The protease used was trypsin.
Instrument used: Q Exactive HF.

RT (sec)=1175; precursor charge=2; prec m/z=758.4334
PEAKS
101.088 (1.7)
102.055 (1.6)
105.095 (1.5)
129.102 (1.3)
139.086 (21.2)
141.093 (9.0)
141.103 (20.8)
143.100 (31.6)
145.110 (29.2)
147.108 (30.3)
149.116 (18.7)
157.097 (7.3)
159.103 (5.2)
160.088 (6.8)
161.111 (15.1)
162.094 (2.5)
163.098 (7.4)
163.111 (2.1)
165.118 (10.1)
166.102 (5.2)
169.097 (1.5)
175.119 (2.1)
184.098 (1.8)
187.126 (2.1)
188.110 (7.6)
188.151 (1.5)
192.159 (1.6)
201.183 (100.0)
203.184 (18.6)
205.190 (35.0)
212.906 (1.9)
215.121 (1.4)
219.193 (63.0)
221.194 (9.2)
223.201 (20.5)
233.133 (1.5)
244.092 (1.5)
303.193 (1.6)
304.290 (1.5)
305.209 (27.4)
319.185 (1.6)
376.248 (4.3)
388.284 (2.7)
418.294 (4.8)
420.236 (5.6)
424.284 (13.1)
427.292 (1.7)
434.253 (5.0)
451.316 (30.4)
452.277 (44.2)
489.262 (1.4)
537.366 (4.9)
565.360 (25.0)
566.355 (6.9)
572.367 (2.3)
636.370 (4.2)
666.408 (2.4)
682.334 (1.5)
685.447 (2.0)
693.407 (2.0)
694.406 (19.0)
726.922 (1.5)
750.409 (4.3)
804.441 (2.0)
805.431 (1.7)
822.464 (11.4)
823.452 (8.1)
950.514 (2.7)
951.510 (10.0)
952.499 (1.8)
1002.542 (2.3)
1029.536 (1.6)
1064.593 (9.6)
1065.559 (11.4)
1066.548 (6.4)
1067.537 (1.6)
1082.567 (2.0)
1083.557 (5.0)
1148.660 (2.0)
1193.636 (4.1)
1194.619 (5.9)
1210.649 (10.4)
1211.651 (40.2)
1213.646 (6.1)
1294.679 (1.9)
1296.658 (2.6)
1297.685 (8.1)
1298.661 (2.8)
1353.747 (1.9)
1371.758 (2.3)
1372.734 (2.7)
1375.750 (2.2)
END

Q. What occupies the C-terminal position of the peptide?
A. Lysine (K).

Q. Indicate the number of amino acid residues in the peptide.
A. Number of residues: 7.

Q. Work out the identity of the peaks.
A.
102.055 → immonium E
424.284 → a1
451.316 → y1
452.277 → b1
537.366 → a2
565.360 → b2
666.408 → a3
693.407 → y3
694.406 → b3
804.441 → y4-18
805.431 → b4-18
822.464 → y4
823.452 → b4
951.510 → b5
1064.593 → y6
1065.559 → b6

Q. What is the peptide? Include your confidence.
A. [iTRAQ8plex]-FLEEQNK[iTRAQ8plex]
Confidence in the match: 98%

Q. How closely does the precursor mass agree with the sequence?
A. The calculated m/z is 758.4350, so the error is -2.1 ppm.

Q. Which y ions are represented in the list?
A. y1, y3, y4 and y6.